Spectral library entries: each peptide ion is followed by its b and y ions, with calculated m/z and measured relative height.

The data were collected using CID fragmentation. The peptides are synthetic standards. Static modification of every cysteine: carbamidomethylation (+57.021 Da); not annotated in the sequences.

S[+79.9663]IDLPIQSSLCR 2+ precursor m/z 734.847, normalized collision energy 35
281.090 | 0.06 (b2)
335.150 | 0.04 (y2)
396.117 | 0.33 (b3)
448.234 | 0.03 (y3)
480.750 | 0.25 (y8^2+)
509.201 | 0.11 (b4)
535.266 | 0.08 (y4)
537.292 | 0.13 (y9^2+)
594.806 | 0.05 (y10^2+)
606.253 | 0.02 (b5)
622.298 | 0.16 (y5)
651.348 | 0.02 (y11^2+)
719.338 | 0.06 (b6)
750.356 | 0.11 (y6)
847.396 | 0.03 (b7)
863.440 | 0.02 (y7)
934.428 | 0.01 (b8)
960.493 | 1.00 (y8)
1073.577 | 0.07 (y9)
1188.604 | 0.04 (y10)
1294.575 | 0.02 (b11)

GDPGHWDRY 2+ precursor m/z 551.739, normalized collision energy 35
182.081 | 0.02 (y1)
325.638 | 0.02 (b6^2+)
338.182 | 0.03 (y2)
388.677 | 0.10 (y5^2+)
417.188 | 0.01 (y6^2+)
453.209 | 0.03 (y3)
461.202 | 0.06 (b8^2+)
464.189 | 0.02 (b5)
465.714 | 1.00 (y7^2+)
523.228 | 0.02 (y8^2+)
639.289 | 0.04 (y4)
650.268 | 0.03 (b6)
776.347 | 0.01 (y5)
921.396 | 0.01 (b8)
930.422 | 0.01 (y7)

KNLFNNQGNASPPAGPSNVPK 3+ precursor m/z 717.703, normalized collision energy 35
244.166 | 0.02 (y2)
433.740 | 0.02 (y9^2+)
482.267 | 1.00 (y10^2+)
515.757 | 0.02 (b9^2+)
525.783 | 0.07 (y11^2+)
551.275 | 0.06 (b10^2+)
561.301 | 0.01 (y12^2+)
594.791 | 0.20 (b11^2+)
641.362 | 0.03 (y6)
643.318 | 0.06 (b12^2+)
646.833 | 0.01 (y14^2+)
698.383 | 0.03 (y7)
755.873 | 0.02 (b15^2+)
769.420 | 0.01 (y8)
866.473 | 0.12 (y9)
954.472 | 0.05 (b19^2+)
963.526 | 0.32 (y10)
1050.558 | 0.04 (y11)
1101.544 | 0.03 (b10)
1188.576 | 0.29 (b11)

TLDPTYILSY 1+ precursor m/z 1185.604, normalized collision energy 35
427.219 | 0.02 (b4)
495.281 | 0.01 (y4)
528.266 | 0.01 (b5)
658.345 | 0.04 (y5)
691.330 | 0.30 (b6)
759.392 | 0.02 (y6)
804.414 | 0.99 (b7)
856.445 | 0.37 (y7)
917.498 | 1.00 (b8)
971.472 | 0.15 (y8)
1004.530 | 0.99 (b9)

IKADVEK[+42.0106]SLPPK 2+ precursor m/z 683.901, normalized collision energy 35
242.186 | 0.09 (b2)
244.166 | 0.10 (y2)
313.223 | 0.03 (b3)
341.218 | 0.74 (y3)
356.224 | 0.05 (y6^2+)
428.250 | 0.08 (b4)
454.302 | 0.06 (y4)
470.279 | 0.10 (y8^2+)
513.795 | 0.02 (b9^2+)
527.319 | 0.13 (b5)
541.334 | 0.09 (y5)
562.322 | 0.03 (b10^2+)
563.311 | 0.01 (y10^2+)
610.848 | 0.04 (b11^2+)
627.359 | 0.42 (y11^2+)
656.361 | 0.14 (b6)
711.440 | 0.18 (y6)
826.467 | 0.08 (b7)
840.483 | 0.34 (y7)
913.499 | 0.09 (b8)
939.551 | 0.21 (y8)
1026.583 | 0.87 (b9)
1054.578 | 0.19 (y9)
1123.636 | 0.07 (b10)
1125.615 | 1.00 (y10)
1220.688 | 0.04 (b11)

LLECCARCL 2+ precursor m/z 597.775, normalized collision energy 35
227.175 | 0.33 (b2)
292.133 | 0.35 (y2)
340.154 | 0.05 (y5^2+)
356.218 | 0.16 (b3)
420.170 | 0.06 (y6^2+)
448.234 | 0.72 (y3)
452.212 | 0.06 (b7^2+)
484.691 | 0.50 (y7^2+)
516.249 | 0.10 (b4)
519.271 | 0.33 (y4)
532.228 | 1.00 (b8^2+)
541.233 | 0.43 (y8^2+)
676.279 | 0.06 (b5)
679.301 | 0.45 (y5)
747.316 | 0.21 (b6)
839.332 | 0.78 (y6)
903.418 | 0.59 (b7)
968.375 | 1.00 (y7)
1063.448 | 0.03 (b8)
1081.459 | 0.04 (y8)

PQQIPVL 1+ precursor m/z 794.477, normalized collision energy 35
226.119 | 0.03 (b2)
328.223 | 0.05 (y3)
354.177 | 0.37 (b3)
441.307 | 0.03 (y4)
467.261 | 1.00 (b4)
564.314 | 0.04 (b5)
569.366 | 0.03 (y5)
663.382 | 0.24 (b6)

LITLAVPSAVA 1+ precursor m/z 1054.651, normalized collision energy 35
441.307 | 0.07 (b4)
444.245 | 0.83 (y5)
512.344 | 0.07 (b5)
543.314 | 0.07 (y6)
611.413 | 0.57 (b6)
614.351 | 0.05 (y7)
708.465 | 0.05 (b7)
795.497 | 0.11 (b8)
828.483 | 0.04 (y9)
866.535 | 0.65 (b9)
941.567 | 0.04 (y10)
965.603 | 1.00 (b10)

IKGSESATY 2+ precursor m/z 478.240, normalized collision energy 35
182.081 | 0.53 (y1)
242.186 | 0.14 (b2)
283.129 | 0.37 (y2)
301.661 | 0.01 (b6^2+)
354.166 | 0.03 (y3)
386.240 | 0.04 (b4)
387.703 | 0.17 (b8^2+)
441.198 | 0.08 (y4)
515.282 | 0.19 (b5)
570.241 | 0.03 (y5)
602.314 | 0.07 (b6)
673.352 | 0.42 (b7)
714.294 | 0.23 (y7)
774.399 | 1.00 (b8)
842.389 | 0.05 (y8)

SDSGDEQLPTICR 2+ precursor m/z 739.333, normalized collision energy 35
335.150 | 0.10 (y2)
444.242 | 0.02 (y7^2+)
448.234 | 0.03 (y3)
462.147 | 0.03 (b5)
549.281 | 0.04 (y4)
591.189 | 0.03 (b6)
594.788 | 0.01 (y10^2+)
638.304 | 0.11 (y11^2+)
646.334 | 1.00 (y5)
695.817 | 0.07 (y12^2+)
719.248 | 0.10 (b7)
759.418 | 0.21 (y6)
832.332 | 0.46 (b8)
887.477 | 0.10 (y7)
929.385 | 0.01 (b9)
1016.519 | 0.05 (y8)
1030.432 | 0.03 (b10)
1131.546 | 0.01 (y9)
1143.516 | 0.09 (b11)
1188.568 | 0.01 (y10)
1303.547 | 0.02 (b12)

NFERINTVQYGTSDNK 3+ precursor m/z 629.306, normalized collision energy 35
261.156 | 0.04 (y2)
262.119 | 0.07 (b2)
376.183 | 0.04 (y3)
387.698 | 0.03 (b6^2+)
391.161 | 0.02 (b3)
392.677 | 0.09 (y7^2+)
438.222 | 0.23 (b7^2+)
456.707 | 0.26 (y8^2+)
463.215 | 0.10 (y4)
487.756 | 0.41 (b8^2+)
506.241 | 0.05 (y9^2+)
547.262 | 0.06 (b4)
551.786 | 0.62 (b9^2+)
556.765 | 0.06 (y10^2+)
564.262 | 0.13 (y5)
613.786 | 0.02 (y11^2+)
621.284 | 0.46 (y6)
633.317 | 0.01 (b10^2+)
660.346 | 0.07 (b5)
661.828 | 0.09 (b11^2+)
712.352 | 0.10 (b12^2+)
748.379 | 0.05 (y13^2+)
755.868 | 0.03 (b13^2+)
774.389 | 0.08 (b6)
784.347 | 0.56 (y7)
813.381 | 0.52 (b14^2+)
870.403 | 0.06 (b15^2+)
875.437 | 0.22 (b7)
886.434 | 0.01 (y15^2+)
912.406 | 1.00 (y8)
974.505 | 0.26 (b8)
1011.474 | 0.03 (y9)
1102.564 | 0.08 (b9)
1112.522 | 0.02 (y10)

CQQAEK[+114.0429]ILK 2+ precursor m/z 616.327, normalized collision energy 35
260.197 | 0.29 (y2)
289.096 | 0.46 (b2)
308.213 | 0.01 (y4^2+)
373.281 | 0.24 (y3)
417.155 | 0.29 (b3)
430.190 | 0.02 (b6^2+)
472.282 | 0.11 (y7^2+)
486.732 | 0.15 (b7^2+)
488.192 | 0.18 (b4)
536.311 | 0.07 (y8^2+)
543.274 | 0.08 (b8^2+)
744.461 | 0.58 (y5)
815.499 | 0.91 (y6)
859.373 | 0.11 (b6)
943.557 | 1.00 (y7)
972.457 | 0.27 (b7)
1085.541 | 0.40 (b8)